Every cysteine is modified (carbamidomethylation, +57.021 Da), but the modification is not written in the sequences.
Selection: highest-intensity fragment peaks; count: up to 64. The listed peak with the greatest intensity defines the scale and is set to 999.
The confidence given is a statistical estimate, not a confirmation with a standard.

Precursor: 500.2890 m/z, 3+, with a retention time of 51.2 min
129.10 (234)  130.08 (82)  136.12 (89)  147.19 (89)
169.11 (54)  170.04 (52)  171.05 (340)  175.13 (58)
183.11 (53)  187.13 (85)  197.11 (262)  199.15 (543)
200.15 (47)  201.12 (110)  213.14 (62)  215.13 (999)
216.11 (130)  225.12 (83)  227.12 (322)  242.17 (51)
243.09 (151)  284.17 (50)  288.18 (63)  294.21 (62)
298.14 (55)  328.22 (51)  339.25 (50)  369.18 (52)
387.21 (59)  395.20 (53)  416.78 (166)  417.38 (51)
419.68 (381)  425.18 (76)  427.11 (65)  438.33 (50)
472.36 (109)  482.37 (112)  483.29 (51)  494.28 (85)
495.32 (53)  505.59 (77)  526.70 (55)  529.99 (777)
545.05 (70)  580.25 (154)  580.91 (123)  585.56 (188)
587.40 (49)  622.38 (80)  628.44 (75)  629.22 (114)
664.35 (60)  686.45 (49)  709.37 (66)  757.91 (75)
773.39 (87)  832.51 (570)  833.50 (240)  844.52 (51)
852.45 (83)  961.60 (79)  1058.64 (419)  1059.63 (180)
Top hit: EIPTPEPLKVTFK
Confidence in the match: high, 99%
Runners-up: none found
Modified residues: none
Formula: C71H115N15O20
Mass error: +0.6 ppm
Share of listed intensity explained: 54%
Source protein: Caveolae-associated protein 4 (CAVIN4, Q5BKX8)
Residues: 333-345
Species: Homo sapiens
Ions assigned: 129.10 (y1-H2O), 147.19 (y1), 215.13 (a2), 225.12 (b2-H2O), 243.09 (b2), 294.21 (y2), 395.20 (y3), 416.78 (y7²⁺), 419.68 (y11³⁺), 472.36 (y8-H2O²⁺), 494.28 (y4), 529.99 (y9²⁺), 580.25 (y10²⁺), 622.38 (y5), 629.22 (y11²⁺), 832.51 (y7), 833.50 (y7 M+1), 961.60 (y8), 1058.64 (y9), 1059.63 (y9 M+1)

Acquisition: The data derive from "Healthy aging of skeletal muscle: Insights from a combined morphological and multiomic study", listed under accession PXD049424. Species sampled: Homo sapiens. Recorded for this sample: material: skeletal muscle biopsy; clinical group: healthy (no neuromuscular disorder); extract: whole tissue protein lysate, tryptic digest. Cleavage enzyme: trypsin. Data were collected with HCD fragmentation on Orbitrap Fusion Lumos. Fragment tolerance: 0.5 m/z.